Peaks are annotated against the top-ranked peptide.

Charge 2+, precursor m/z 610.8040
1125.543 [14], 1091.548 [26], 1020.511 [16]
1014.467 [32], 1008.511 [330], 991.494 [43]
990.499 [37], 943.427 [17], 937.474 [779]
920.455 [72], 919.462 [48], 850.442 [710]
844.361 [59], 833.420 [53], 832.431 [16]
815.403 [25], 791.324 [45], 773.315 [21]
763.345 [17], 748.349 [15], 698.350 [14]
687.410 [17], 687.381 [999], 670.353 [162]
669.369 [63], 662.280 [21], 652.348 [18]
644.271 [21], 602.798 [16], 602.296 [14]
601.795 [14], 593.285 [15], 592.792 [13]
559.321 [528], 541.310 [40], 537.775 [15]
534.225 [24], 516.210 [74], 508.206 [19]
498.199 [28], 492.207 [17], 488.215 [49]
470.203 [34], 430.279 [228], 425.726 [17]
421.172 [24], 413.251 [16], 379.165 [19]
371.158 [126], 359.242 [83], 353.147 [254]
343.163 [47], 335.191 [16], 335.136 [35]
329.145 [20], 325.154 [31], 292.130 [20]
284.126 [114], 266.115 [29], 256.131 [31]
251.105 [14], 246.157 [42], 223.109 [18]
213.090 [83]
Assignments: 246.16 y2 +AR, 359.24 y3 +I, 430.28 y4 +A, 559.32 y5 +E, 662.28 b5, 791.32 b6 +E, 413.25 y4-NH3, 541.31 y5-H2O, 644.27 b5-H2O, 773.32 b6-H2O, 601.80 parent-H2O^2, 488.22 internal-C(+71.04)EAI, 602.30 parent-H2O^2 iso1, 602.80 parent-H2O^2 iso2
Leading candidate: MLGWC(+71.04)EAIAR (firm)
Modifications: propionamide on C5 | Chemical formula: C53H85N15O14S2 | Cleavages seen: 4 of 9 | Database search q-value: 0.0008 | Protein match: E3 ubiquitin-protein ligase MARCHF1 (MARCHF1, Q8TCQ1) | Location: 1-10 | Residues the ladder does not order: M1-C5, A9-R10

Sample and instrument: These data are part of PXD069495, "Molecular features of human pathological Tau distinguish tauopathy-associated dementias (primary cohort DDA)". Sample source (organism): Homo sapiens. Experimental condition: material: cerebral cortex; clinical group: Alzheimer disease; extract: sarkosyl-insoluble fraction. Cleavage enzyme: trypsin. Mass spectrometer: timsTOF Pro.